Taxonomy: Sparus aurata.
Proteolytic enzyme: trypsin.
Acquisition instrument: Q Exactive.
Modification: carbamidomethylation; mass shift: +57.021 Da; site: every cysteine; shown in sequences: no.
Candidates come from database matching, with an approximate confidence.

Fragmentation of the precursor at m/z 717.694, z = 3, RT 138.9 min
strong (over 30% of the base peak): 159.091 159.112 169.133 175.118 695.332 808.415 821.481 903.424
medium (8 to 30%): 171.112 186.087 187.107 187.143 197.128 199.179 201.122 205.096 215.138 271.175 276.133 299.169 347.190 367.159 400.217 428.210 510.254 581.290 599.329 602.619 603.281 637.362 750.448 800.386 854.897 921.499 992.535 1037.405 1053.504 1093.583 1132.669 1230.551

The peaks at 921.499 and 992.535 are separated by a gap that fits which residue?
Delta = 71.036; match: alanine (A) (residue mass 71.037).

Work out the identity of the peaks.
347.190 -> y3+, 510.254 -> y4+, 581.290 -> y5+, 695.332 -> y6+, 808.415 -> y7+, 921.499 -> y8+, 992.535 -> y9+, 1093.583 -> y10+, 186.087 -> b3+, 299.169 -> b4+, 428.210 -> b5+, 1230.551 -> b13+, 271.175 -> a4+, 400.217 -> a5+, 367.159 -> internal PGPD

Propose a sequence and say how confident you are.
1. GAGIEPGPDTYTALLNAYAEK | 99%

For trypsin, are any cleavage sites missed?
There are none.

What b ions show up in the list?
b3, b4, b5 and b13.

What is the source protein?
Leucine rich pentatricopeptide repeat containing (LRPPRC, A0A671YBL8), residues 281 to 301.

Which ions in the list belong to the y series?
y3, y4, y5, y6, y7, y8, y9 and y10.